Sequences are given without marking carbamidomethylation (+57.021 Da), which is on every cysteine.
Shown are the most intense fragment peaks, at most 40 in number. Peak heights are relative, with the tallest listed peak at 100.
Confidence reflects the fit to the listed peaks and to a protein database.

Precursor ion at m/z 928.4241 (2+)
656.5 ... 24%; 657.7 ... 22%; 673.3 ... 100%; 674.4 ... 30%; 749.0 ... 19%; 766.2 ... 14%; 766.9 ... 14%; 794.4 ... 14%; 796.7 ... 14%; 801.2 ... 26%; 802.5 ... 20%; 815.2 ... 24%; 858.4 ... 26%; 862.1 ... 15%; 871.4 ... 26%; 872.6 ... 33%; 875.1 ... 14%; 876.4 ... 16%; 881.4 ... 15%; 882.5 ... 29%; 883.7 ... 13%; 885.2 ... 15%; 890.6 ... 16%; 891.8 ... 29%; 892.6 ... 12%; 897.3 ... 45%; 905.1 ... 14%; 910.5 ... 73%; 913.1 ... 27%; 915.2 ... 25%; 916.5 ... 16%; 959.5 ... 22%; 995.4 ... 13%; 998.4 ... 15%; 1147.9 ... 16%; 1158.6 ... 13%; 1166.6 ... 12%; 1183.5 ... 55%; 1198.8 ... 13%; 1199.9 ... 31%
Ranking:
1. SDDVEGYMTGQPSVGTGR [0.90]
Mods: none
Molecular formula: C75H118N22O31S
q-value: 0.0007
Precursor neutral mass: 1854.834 Da
Peak assignments: 673.3 y7, 674.4 y7 13C, 766.2 b7, 801.2 y8, 858.4 y9, 897.3 b8, 959.5 y10, 998.4 b9, 1183.5 b11

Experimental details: The sample: organism: Azotobacter chroococcum; strain: NCIMB 8003; material: cells. Peptides were generated by digestion with trypsin. Spectra from Orbitrap Fusion, fragmentation method CID. Fragment m/z values are accurate only to about 0.5.